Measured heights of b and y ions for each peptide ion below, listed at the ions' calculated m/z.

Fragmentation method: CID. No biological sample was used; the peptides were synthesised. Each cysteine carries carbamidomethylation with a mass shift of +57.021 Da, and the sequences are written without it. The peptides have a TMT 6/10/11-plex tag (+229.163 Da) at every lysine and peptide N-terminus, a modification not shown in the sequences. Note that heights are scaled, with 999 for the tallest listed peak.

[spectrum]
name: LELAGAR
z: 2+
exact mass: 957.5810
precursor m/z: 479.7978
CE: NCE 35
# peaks
175.119; 569 = y(1)+ | 187.611; 30 = y(4)++ | 244.153; 10 = y(5)++ | 246.156; 20 = y(2)+ | 303.178; 110 = y(3)+ | 343.254; 250 = b(1)+ | 374.215; 160 = y(4)+ | 472.297; 519 = b(2)+
487.299; 569 = y(5)+ | 585.381; 300 = b(3)+ | 616.341; 350 = y(6)+ | 656.418; 589 = b(4)+ | 713.440; 579 = b(5)+ | 784.477; 999 = b(6)+

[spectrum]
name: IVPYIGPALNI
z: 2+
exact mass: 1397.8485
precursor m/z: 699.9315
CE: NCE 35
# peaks
246.145; 121 = y(2)+ | 343.254; 241 = b(1)+ | 359.229; 52 = y(3)+ | 442.323; 586 = b(2)+ | 527.319; 224 = y(5)+ | 539.375; 52 = b(3)+ | 584.340; 896 = y(6)+ | 815.523; 999 = b(5)+
872.544; 258 = b(6)+ | 957.540; 155 = y(9)+ | 1040.634; 103 = b(8)+ | 1153.718; 121 = b(9)+

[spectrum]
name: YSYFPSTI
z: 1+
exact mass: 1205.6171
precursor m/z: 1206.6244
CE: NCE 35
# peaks
393.234; 60 = b(1)+ | 417.234; 10 = y(4)+ | 480.266; 130 = b(2)+ | 564.303; 20 = y(5)+ | 643.329; 430 = b(3)+ | 790.397; 999 = b(4)+ | 887.450; 30 = b(5)+ | 974.482; 90 = b(6)+
1075.530; 160 = b(7)+

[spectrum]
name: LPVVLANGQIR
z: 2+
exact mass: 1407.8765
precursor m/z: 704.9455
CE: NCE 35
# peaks
343.254; 400 = b(1)+ | 473.283; 20 = y(4)+ | 533.822; 20 = y(10)++ | 539.375; 40 = b(3)+ | 587.326; 20 = y(5)+ | 638.444; 70 = b(4)+ | 658.363; 50 = y(6)+ | 751.528; 50 = b(5)+
771.447; 70 = y(7)+ | 822.565; 30 = b(6)+ | 870.516; 50 = y(8)+ | 936.608; 10 = b(7)+ | 969.584; 20 = y(9)+ | 1066.637; 999 = y(10)+ | 1121.688; 20 = b(9)+ | 1234.772; 30 = b(10)+

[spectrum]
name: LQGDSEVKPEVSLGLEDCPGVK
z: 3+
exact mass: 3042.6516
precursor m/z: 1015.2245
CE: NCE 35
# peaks
315.213; 20 = y(4)++ | 343.254; 60 = b(1)+ | 376.276; 170 = y(1)+ | 471.313; 80 = b(2)+ | 475.344; 40 = y(2)+ | 528.334; 20 = b(3)+ | 532.366; 60 = y(3)+ | 629.418; 360 = y(4)+
643.361; 410 = b(4)+ | 658.385; 360 = b(8)++ | 658.858; 130 = y(10)++ | 706.911; 10 = b(9)++ | 730.393; 30 = b(5)+ | 771.432; 460 = b(10)++ | 789.449; 659 = y(5)+ | 820.967; 180 = b(11)++
859.436; 130 = b(6)+ | 864.956; 320 = y(14)++ | 904.476; 180 = y(6)+ | 921.025; 150 = b(13)++ | 949.535; 180 = b(14)++ | 958.504; 110 = b(7)+ | 1033.519; 110 = y(7)+ | 1043.585; 60 = y(15)++
1070.599; 270 = b(16)++ | 1093.119; 60 = y(16)++ | 1128.112; 999 = b(17)++ | 1146.603; 50 = y(8)+ | 1157.640; 30 = y(17)++ | 1201.156; 480 = y(18)++ | 1203.624; 240 = y(9)+ | 1208.128; 180 = b(18)++
1256.654; 20 = b(19)++ | 1258.670; 30 = y(19)++ | 1285.165; 70 = b(20)++ | 1287.180; 90 = y(20)++ | 1315.762; 150 = b(8)+ | 1316.708; 140 = y(10)+ | 1334.699; 180 = b(21)++ | 1351.210; 70 = y(21)++
1403.740; 140 = y(11)+ | 1502.809; 90 = y(12)+ | 1541.858; 30 = b(10)+ | 1640.926; 20 = b(11)+ | 1727.958; 30 = b(12)+ | 1728.904; 190 = y(14)+

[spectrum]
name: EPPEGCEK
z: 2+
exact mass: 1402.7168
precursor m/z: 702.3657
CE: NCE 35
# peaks
359.213; 480 = b(1)+ | 376.276; 110 = y(1)+ | 426.210; 20 = y(5)++ | 456.266; 50 = b(2)+ | 474.737; 90 = y(6)++ | 505.318; 50 = y(2)+ | 523.263; 879 = y(7)++ | 553.318; 20 = b(3)+
665.349; 40 = y(3)+ | 682.361; 130 = b(4)+ | 722.370; 170 = y(4)+ | 851.413; 60 = y(5)+ | 948.466; 70 = y(6)+ | 1028.456; 50 = b(7)+ | 1045.519; 999 = y(7)+

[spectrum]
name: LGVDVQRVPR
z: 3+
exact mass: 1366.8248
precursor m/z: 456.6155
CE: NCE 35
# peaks
175.119; 10 = y(1)+ | 272.172; 20 = y(2)+ | 343.254; 10 = b(1)+ | 371.240; 20 = y(3)+ | 377.738; 999 = y(6)++ | 400.276; 20 = b(2)+ | 499.344; 70 = b(3)+ | 513.296; 20 = y(9)++
548.837; 20 = b(8)++ | 597.364; 30 = b(9)++ | 614.371; 410 = b(4)+ | 713.440; 20 = b(5)+

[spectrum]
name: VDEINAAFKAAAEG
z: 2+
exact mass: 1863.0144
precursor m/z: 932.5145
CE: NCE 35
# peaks
329.239; 50 = b(1)+ | 444.266; 340 = b(2)+ | 573.308; 250 = b(3)+ | 589.822; 20 = y(10)++ | 646.364; 10 = y(11)++ | 686.392; 160 = b(4)+ | 723.922; 729 = b(9)++ | 759.440; 739 = b(10)++
768.399; 20 = y(13)++ | 775.451; 170 = y(6)+ | 794.959; 999 = b(11)++ | 800.435; 220 = b(5)+ | 830.477; 899 = b(12)++ | 871.472; 220 = b(6)+ | 894.998; 899 = b(13)++ | 922.520; 110 = y(7)+
942.509; 140 = b(7)+ | 993.557; 160 = y(8)+ | 1064.594; 140 = y(9)+ | 1089.578; 130 = b(8)+ | 1178.637; 220 = y(10)+ | 1291.721; 120 = y(11)+ | 1420.763; 180 = y(12)+ | 1446.836; 10 = b(9)+
1535.790; 110 = y(13)+

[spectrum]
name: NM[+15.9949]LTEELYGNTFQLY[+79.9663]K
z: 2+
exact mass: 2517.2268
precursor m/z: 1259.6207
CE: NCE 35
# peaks
376.276; 659 = y(1)+ | 491.249; 170 = b(2)+ | 604.333; 230 = b(3)+ | 619.305; 420 = y(2)+ | 640.318; 20 = y(8)++ | 705.380; 120 = b(4)+ | 721.850; 50 = y(9)++ | 732.389; 559 = y(3)+
778.392; 30 = y(10)++ | 834.423; 330 = b(5)+ | 842.913; 200 = y(11)++ | 860.448; 70 = y(4)+ | 907.434; 40 = y(12)++ | 957.958; 30 = y(13)++ | 963.465; 519 = b(6)+ | 1007.516; 559 = y(5)+
1014.500; 310 = y(14)++ | 1076.550; 769 = b(7)+ | 1088.018; 90 = y(15)++ | 1108.564; 430 = y(6)+ | 1222.607; 410 = y(7)+ | 1239.613; 759 = b(8)+ | 1279.629; 999 = y(8)+ | 1296.634; 210 = b(9)+
1410.677; 210 = b(10)+ | 1442.692; 729 = y(9)+ | 1511.725; 110 = b(11)+ | 1555.776; 370 = y(10)+ | 1658.793; 130 = b(12)+ | 1684.818; 80 = y(11)+ | 1786.852; 210 = b(13)+ | 1813.861; 60 = y(12)+
1899.936; 140 = b(14)+ | 1914.909; 420 = y(13)+

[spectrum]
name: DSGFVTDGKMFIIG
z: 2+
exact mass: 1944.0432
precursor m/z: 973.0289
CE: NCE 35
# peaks
345.197; 50 = b(1)+ | 432.229; 20 = b(2)+ | 489.251; 30 = b(3)+ | 636.319; 110 = b(4)+ | 683.374; 140 = b(9)++ | 735.387; 120 = b(5)+ | 748.895; 260 = b(10)++ | 800.934; 20 = y(13)++
822.429; 829 = b(11)++ | 836.435; 50 = b(6)+ | 878.971; 999 = b(12)++ | 935.513; 470 = b(13)++ | 937.574; 20 = y(6)+ | 951.462; 539 = b(7)+ | 994.596; 450 = y(7)+ | 1008.484; 20 = b(8)+
1109.623; 40 = y(8)+ | 1210.670; 100 = y(9)+ | 1309.739; 50 = y(10)+ | 1365.741; 10 = b(9)+ | 1456.807; 10 = y(11)+ | 1513.829; 20 = y(12)+ | 1600.861; 70 = y(13)+

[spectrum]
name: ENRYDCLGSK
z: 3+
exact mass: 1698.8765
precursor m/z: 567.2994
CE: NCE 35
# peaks
315.182; 60 = b(3)++ | 359.213; 90 = b(1)+ | 376.276; 80 = y(1)+ | 397.226; 30 = y(5)++ | 454.227; 999 = b(5)++ | 454.739; 789 = y(6)++ | 463.308; 90 = y(2)+ | 473.256; 30 = b(2)+
520.329; 390 = y(3)+ | 534.242; 120 = b(6)++ | 536.271; 60 = y(7)++ | 590.785; 50 = b(7)++ | 614.321; 20 = y(8)++ | 619.295; 60 = b(8)++ | 629.357; 10 = b(3)+ | 633.413; 90 = y(4)+
662.811; 60 = b(9)++ | 671.343; 270 = y(9)++ | 792.420; 20 = b(4)+ | 793.444; 460 = y(5)+ | 907.447; 20 = b(5)+ | 908.471; 30 = y(6)+ | 1071.534; 10 = y(7)+

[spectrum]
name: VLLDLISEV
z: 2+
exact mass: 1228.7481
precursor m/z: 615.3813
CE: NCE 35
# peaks
329.239; 86 = b(1)+ | 334.161; 542 = y(3)+ | 447.245; 57 = y(4)+ | 555.407; 86 = b(3)+ | 670.434; 57 = b(4)+ | 675.356; 57 = y(6)+ | 783.518; 228 = b(5)+ | 896.602; 999 = b(6)+
983.634; 514 = b(7)+ | 1112.676; 57 = b(8)+